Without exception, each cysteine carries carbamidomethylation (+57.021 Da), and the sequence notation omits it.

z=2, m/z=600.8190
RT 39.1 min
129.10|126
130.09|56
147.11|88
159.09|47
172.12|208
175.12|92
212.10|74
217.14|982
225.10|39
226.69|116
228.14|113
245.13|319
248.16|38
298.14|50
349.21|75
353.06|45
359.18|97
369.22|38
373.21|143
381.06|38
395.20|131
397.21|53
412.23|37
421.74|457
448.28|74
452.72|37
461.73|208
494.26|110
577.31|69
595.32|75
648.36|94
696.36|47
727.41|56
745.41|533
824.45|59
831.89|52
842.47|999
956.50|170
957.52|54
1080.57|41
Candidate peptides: {"MLNPPAEVTTK": "99%"}
Formula: C52H89N13O17S | Mass error: +1.2 ppm | Intensity explained: 79% | Bond coverage: 8 of 10 | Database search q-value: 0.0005 | Protein: X-ray repair cross-complementing protein 5 (XRCC5, P13010) | Organism: Homo sapiens | Neutral mass: 1199.623 Da | Specificity: one end was not made by the enzyme | Residues the ladder does not order: M1-L2, A6-E7
Marked peaks: 147.11 y1, 248.16 y2, 349.21 y3, 448.28 y4, 648.36 y6, 745.41 y7, 373.21 y7^2+, 842.47 y8, 421.74 y8^2+, 956.50 y9, 245.13 b2, 359.18 b3, 129.10 y1-H2O, 130.09 y1-NH3, 824.45 y8-H2O, 217.14 a2, 212.10 internal NP, 228.14 internal LN, 298.14 internal PAE, 395.20 internal PPAE, 397.21 internal PAEV, 494.26 internal PPAEV

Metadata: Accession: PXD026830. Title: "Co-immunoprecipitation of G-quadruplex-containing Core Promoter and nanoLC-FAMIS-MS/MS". The sample material stems from Homo sapiens. Sample details: strain: HEK293T; material: nuclear extract; extract: pull-down with biotinylated G4-containing core promoter DNA; treatment: vehicle (DMSO). Proteins were cut into peptides with trypsin. MS/MS on Orbitrap Exploris 480, fragmentation by HCD.